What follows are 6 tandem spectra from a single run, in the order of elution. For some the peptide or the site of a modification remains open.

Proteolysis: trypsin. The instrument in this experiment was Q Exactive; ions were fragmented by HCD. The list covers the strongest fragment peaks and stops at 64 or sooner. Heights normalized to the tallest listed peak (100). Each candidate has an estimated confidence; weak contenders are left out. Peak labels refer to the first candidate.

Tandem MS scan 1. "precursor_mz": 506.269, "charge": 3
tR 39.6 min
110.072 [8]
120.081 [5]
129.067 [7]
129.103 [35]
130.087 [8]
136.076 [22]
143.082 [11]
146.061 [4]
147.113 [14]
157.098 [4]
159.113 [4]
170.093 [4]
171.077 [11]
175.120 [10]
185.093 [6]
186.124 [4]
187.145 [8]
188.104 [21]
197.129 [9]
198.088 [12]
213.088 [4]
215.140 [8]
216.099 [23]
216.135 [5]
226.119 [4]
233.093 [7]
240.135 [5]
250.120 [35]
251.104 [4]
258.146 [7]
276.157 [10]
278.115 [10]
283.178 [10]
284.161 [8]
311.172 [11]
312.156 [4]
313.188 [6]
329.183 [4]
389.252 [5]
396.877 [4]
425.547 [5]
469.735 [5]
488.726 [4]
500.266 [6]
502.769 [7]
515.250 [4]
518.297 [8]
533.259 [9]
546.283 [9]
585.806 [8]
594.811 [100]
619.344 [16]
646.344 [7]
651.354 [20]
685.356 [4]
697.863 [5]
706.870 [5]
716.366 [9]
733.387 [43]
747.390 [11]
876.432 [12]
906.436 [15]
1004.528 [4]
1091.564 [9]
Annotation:
129.103  y1-H2O
130.087  y1-NH3
147.113  y1
157.098  internal-PS-CO
185.093  internal-PS
187.145  internal-TL-CO
188.104  a2
197.129  internal-TL-H2O
198.088  b2-H2O
215.140  internal-TL
216.099  b2
216.135  internal-SK
258.146  y2-H2O
276.157  y2
311.172  b3-H2O
312.156  b3-NH3
313.188  internal-PSK
329.183  b3
396.877  y10+++
500.266  prec-H2O+++
502.769  y8++
515.250  y4-H2O
533.259  y4
546.283  y9++
585.806  y10-H2O++
594.811  y10++
646.344  y5
651.354  y11++
747.390  y6
876.432  y7
1004.528  y8
1091.564  y9
Peptide: NTLPSKETIQ(deam)QEK, 55% or NTLPSKETIQQ(deam)EK, 45%
Observed mass: 1515.785 Da

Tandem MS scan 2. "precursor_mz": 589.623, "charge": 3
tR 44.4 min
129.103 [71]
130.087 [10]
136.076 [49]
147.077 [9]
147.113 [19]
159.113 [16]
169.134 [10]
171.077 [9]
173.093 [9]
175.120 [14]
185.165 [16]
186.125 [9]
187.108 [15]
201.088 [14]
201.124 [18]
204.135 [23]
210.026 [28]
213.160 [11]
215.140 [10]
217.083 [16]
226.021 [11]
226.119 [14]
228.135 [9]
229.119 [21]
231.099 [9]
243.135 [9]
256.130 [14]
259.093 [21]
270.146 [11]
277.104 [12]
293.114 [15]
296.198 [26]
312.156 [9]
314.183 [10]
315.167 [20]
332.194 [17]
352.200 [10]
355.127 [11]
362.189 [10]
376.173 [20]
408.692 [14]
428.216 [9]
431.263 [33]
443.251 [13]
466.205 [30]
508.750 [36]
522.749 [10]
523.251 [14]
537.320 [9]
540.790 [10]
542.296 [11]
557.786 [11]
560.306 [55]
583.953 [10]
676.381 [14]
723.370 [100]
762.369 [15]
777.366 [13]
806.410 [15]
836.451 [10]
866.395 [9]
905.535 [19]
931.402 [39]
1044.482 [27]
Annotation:
129.103  y1-H2O
130.087  y1-NH3
136.076  imm Y
147.113  y1
201.124  y2-NH3
226.119  b2-H2O
362.189  y6++
408.692  b7++
466.205  b8++
522.749  b9++
523.251  b9++ isotope
560.306  y5
583.953  prec-NH3+++
723.370  y6
762.369  y13++
836.451  y7
931.402  b8
1044.482  b9
Peptide: DKEKAEDDLYN(deam)VQAK, 50% or DKEKAEDDLYNVQ(deam)AK, 35%
Observed mass: 1765.847 Da

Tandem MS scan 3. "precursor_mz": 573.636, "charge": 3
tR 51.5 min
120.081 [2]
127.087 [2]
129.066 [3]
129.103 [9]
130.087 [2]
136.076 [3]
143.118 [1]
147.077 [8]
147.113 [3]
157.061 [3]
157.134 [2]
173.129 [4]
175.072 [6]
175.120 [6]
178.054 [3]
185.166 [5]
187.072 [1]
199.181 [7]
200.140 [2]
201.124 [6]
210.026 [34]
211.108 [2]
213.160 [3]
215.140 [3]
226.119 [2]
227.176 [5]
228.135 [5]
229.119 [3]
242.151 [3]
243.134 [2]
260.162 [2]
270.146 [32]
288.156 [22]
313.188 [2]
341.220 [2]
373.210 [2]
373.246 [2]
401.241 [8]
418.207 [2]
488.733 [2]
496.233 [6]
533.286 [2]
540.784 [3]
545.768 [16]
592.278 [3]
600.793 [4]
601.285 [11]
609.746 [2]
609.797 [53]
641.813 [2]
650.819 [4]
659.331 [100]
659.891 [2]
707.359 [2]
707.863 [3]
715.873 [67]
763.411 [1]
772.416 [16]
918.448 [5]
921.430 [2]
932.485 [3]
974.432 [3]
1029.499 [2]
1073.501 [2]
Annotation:
147.077  a2
157.061  b2-H2O
173.129  internal-SL-CO
175.072  b2
175.120  y1
185.166  internal-LV-CO
199.181  internal-LL-CO
200.140  internal-VQ-CO
201.124  internal-SL
213.160  internal-LV
227.176  internal-LL
228.135  internal-VQ
260.162  a3
270.146  b3-H2O
288.156  b3
341.220  internal-LVQ
373.246  a4
401.241  b4
418.207  y3
496.233  y8++
545.768  y9++
600.793  y10-H2O++
601.285  y10-NH3++
609.797  y10++
650.819  y11-NH3++
659.331  y11++
707.359  y12-NH3++
707.863  y12-NH3++ isotope
715.873  y12++
763.411  y13-H2O++
772.416  y13++
974.432  y8-NH3
1073.501  y9-NH3
Peptide: SSLLVQVNSSERENR as its M+1 isotope, 99%
Calculated mass: 1716.8755 Da | Observed mass: 1717.886 Da (M+1 peak)

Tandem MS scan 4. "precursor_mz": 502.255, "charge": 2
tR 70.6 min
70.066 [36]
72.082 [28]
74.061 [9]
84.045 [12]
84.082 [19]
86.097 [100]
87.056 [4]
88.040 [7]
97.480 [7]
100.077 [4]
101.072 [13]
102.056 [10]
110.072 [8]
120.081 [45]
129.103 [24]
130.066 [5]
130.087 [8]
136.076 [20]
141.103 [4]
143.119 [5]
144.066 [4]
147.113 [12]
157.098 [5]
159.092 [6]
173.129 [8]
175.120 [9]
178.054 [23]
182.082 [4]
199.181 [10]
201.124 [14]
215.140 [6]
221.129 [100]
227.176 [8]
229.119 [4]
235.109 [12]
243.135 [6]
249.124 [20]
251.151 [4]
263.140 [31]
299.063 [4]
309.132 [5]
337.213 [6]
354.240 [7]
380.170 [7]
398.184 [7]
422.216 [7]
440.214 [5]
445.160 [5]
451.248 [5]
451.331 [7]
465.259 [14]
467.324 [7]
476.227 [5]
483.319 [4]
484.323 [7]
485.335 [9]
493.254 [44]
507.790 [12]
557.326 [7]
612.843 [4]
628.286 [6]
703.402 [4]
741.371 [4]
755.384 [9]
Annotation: nothing assigned
Peptide: not identified
Observed mass: 1002.495 Da

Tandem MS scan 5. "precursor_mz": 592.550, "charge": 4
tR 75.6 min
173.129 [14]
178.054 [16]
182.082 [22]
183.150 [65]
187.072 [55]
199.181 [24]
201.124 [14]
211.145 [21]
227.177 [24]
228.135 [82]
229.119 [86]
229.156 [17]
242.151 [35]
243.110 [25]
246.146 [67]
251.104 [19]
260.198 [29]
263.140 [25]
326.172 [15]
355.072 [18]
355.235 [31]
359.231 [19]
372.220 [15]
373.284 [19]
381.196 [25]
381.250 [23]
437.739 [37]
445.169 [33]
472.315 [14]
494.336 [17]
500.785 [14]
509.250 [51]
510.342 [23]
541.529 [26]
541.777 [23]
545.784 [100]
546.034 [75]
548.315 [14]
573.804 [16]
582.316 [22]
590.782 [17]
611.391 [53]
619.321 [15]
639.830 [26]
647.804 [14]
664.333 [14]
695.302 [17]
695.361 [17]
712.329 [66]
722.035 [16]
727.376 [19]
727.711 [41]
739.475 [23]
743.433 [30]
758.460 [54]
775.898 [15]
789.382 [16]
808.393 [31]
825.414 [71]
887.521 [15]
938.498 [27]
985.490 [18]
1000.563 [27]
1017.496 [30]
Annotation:
187.072  b2
260.198  y2
373.284  y3
500.785  y8++
510.342  y4
545.784  y18++++
546.034  y18++++ isotope
573.804  y9-NH3++
582.316  y9++
611.391  y5
639.830  y10++
727.376  y18+++
727.711  y18+++ isotope
758.460  y6
985.490  y16++
1000.563  y8
Peptide: DAPIDKDGYLDYNQFTHILK as its M+1 isotope, 99%
Calculated mass: 2365.1590 Da | Observed mass: 2366.171 Da (M+1 peak)

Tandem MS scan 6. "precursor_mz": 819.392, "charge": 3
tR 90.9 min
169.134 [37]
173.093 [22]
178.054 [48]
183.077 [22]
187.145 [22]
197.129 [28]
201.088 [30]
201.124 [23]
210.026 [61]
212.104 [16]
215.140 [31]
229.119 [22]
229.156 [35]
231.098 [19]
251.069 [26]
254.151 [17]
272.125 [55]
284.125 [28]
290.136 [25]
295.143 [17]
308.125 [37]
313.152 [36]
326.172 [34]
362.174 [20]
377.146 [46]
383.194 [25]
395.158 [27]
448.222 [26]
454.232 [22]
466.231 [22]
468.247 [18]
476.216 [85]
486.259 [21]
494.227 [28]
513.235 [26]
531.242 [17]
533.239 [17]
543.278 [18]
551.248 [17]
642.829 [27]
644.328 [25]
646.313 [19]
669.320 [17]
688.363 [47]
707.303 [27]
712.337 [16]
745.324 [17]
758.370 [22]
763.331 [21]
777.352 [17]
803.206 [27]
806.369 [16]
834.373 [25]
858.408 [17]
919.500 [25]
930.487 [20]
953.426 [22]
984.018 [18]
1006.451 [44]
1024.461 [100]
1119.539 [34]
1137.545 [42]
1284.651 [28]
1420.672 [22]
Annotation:
254.151  internal-GPV
272.125  y3-H2O
290.136  y3
308.125  b3
326.172  internal-PVE
362.174  internal-IM(ox)T
377.146  b4-H2O
383.194  internal-GPVE
395.158  b4
466.231  a5
468.247  y5-H2O
476.216  b5-H2O
486.259  y5
494.227  b5
533.239  b6-H2O
543.278  y6
551.248  b6
707.303  b8-H2O
758.370  y8
806.369  b9-H2O
953.426  b10
1006.451  b11-H2O
1024.461  b11
1119.539  b12-H2O
1137.545  b12
1420.672  b15-H2O
Peptide: SGYSVGSSVEAIATEIM(ox)TNGPVEAA, 90%
Calculated mass: 2455.1425 Da | Observed mass: 2455.154 Da | Termini: one end was not made by the enzyme